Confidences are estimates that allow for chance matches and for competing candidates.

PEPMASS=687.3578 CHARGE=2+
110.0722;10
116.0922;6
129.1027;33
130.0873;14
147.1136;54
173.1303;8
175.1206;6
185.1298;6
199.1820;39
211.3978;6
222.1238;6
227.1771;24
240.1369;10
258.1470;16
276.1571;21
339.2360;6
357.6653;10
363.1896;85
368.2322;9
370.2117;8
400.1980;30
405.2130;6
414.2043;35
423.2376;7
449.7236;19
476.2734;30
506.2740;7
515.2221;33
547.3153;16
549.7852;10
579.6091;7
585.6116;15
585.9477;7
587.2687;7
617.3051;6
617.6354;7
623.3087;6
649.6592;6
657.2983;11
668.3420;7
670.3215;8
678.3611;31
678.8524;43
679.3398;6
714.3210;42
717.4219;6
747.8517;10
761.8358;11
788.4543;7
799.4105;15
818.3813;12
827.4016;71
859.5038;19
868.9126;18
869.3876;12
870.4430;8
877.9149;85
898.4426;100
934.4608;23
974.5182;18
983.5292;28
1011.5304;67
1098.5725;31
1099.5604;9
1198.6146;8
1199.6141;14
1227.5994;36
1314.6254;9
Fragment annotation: y1 +K = 147.1136, y2 +E = 276.1571, y3 +S = 363.1896, y4 +I = 476.2734, y5 +A = 547.3153, y7 +GL = 717.4219, y8 +A = 788.4543, y9 +A = 859.5038, y10 +D = 974.5182, b4 = 400.1980, b5 +D = 515.2221, b7 +AA = 657.2983, b8 +G = 714.3210, b8^2 = 357.6653, b9 +L = 827.4016, b9^2 = 414.2043, b10 +A = 898.4426, b10^2 = 449.7236, b11 +I = 1011.5304, b11^2 = 506.2740, b12 +S = 1098.5725, b12^2 = 549.7852, b13 +E = 1227.5994, y1-18 = 129.1027, y1-17 = 130.0873, y2-18 = 258.1470, y13-18 = 1199.6141, a9 = 799.4105, a10 = 870.4430, a11 = 983.5292, precursor-18^2 = 678.3611, precursor-17^2 = 678.8524, int LA = 185.1298
Candidate sequences:
- RAGDDAAGLAISEK: 0.99
Modified residues: none | Chemical formula: C56H96N18O22 | Calculated monoisotopic mass: 1372.6947 Da | Mass error: +4.6 ppm | Explained intensity: 69% | Bond coverage: 10 of 13 | Neutral mass: 1372.701 Da | Specificity: one end was not made by the enzyme | Order not shown by the fragments: R1-D4

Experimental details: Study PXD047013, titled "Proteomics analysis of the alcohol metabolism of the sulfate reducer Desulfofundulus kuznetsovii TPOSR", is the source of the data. In terms of species, the sample is from Desulfofundulus sp. TPOSR. The sample: strain: TPOSR (DSM 110707); genome: GCF_011393055.1; material: cells; treatment: methanol (20 mM) as electron donor; time: mid-exponential phase. The protein sample was treated with trypsin for digestion. The instrument in this experiment was Orbitrap Exploris 480; ions were fragmented by HCD.